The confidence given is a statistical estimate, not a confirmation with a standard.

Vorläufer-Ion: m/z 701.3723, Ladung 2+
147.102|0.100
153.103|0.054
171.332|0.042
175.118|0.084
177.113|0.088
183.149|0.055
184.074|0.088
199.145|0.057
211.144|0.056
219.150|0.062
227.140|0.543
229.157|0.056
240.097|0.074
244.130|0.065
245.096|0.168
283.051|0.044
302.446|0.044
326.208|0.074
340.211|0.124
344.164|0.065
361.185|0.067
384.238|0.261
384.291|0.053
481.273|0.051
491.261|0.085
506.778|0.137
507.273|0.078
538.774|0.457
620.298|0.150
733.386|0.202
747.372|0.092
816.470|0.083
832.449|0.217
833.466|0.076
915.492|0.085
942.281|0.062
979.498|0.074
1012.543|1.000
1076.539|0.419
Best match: (+42.01)-ALVPM(+15.99)VIEQTSR (99%)
Modifications: acetylation on the N-terminus and oxidation on M5
Explained intensity: 68%
Backbone bonds with an ion: 8 of 11
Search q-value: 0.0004
Source protein: ATP-dependent Clp protease proteolytic subunit (clpP, P0A6G9)
Protein positions: 15-26
Protein's organism: Escherichia coli
Precursor neutral mass: 1400.730 Da
Ions assigned: [(175.118, "y1"), (199.145, "a2"), (227.140, "b2"), (245.096, "internal-PM(+15.99)"), (326.208, "b3"), (344.164, "internal-VPM(+15.99)"), (491.261, "y4"), (506.778, "y9-CH4SO++"), (538.774, "y9++"), (620.298, "y5"), (733.386, "y6"), (832.449, "y7"), (915.492, "y8-CH4SO"), (979.498, "y8"), (1012.543, "y9-CH4SO"), (1076.539, "y9")]

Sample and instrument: Peptides were produced with trypsin as the protease. Spectra were recorded on Orbitrap Exploris 240 using HCD fragmentation.